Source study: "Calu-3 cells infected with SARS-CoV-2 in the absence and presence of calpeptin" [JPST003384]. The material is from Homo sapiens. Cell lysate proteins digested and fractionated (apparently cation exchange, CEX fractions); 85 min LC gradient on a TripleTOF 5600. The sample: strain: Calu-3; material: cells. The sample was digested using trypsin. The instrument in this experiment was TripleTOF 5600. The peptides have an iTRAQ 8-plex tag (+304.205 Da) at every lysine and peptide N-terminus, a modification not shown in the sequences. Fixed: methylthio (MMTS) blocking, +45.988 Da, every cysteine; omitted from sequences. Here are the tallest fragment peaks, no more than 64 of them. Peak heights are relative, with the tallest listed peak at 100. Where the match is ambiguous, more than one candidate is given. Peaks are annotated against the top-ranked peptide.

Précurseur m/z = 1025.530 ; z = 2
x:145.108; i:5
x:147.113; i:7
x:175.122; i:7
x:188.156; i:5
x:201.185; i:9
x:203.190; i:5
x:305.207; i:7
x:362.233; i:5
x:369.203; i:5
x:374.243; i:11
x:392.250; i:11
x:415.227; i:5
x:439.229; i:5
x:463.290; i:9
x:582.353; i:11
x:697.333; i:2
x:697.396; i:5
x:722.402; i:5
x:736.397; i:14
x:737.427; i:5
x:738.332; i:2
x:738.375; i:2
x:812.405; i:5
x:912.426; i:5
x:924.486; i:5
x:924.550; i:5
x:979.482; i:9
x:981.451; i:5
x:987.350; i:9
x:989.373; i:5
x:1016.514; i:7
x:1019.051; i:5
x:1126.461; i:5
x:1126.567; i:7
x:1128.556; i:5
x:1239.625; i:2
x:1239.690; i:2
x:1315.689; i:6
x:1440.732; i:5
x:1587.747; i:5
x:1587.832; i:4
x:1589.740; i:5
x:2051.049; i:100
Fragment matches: 175.122 [y1], 392.250 [b1], 439.229 [y3], 463.290 [b2], 582.353 [a3], 697.396 [b4], 736.397 [y6], 979.482 [y9], 1016.514 [precursor-H2O 2+], 1126.567 [y10], 1239.625 [y11], 1440.732 [y13]
Peptide call: SAFSNLFGGEPLSYTR (confidence 0.99)
Modified residues: only the fixed ones
Calculated monoisotopic mass: 2049.0474 Da
Intensity explained: 27%
Bonds covered: 10 of 15
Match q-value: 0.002
Measured neutral mass: 2049.045 Da
Residues whose order the peaks leave open: G8-E10, P11-S13, Y14-T15